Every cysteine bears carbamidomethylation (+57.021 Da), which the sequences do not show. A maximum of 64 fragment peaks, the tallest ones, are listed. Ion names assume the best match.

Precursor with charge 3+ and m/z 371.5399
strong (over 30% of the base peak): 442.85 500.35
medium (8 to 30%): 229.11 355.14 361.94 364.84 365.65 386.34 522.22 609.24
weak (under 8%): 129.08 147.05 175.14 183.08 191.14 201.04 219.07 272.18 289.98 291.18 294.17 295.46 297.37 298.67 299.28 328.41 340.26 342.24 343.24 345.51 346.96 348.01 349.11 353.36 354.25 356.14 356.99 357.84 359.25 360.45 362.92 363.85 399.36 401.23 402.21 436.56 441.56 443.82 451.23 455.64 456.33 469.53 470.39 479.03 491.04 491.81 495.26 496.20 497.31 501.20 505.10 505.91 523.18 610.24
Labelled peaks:
401.23  y3 +PER
357.84  y6(2+) +GQK
386.34  y7(2+) +G
442.85  y8(2+) +L
500.35  y9(2+) +D
229.11  b2 +LD
342.24  b3 +L
456.33  b5 +GG
402.21  y3 isotope
Candidate peptides:
#1 LDLGGQKPER: 0.99
PTMs: none; Explained intensity: 48%; Bonds covered: 6 of 9; Precursor neutral mass: 1111.598 Da; Order not shown by the fragments: Q6-K7, P8-R10

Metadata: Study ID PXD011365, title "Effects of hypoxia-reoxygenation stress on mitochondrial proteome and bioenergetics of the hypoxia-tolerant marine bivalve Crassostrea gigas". The biological material was derived from Magallana gigas. Conditions of this sample: material: gill mitochondria; extract: phosphoprotein-enriched mitochondrial proteins. The digestion used trypsin. Low-resolution MS/MS; allow 0.5 m/z on fragment masses.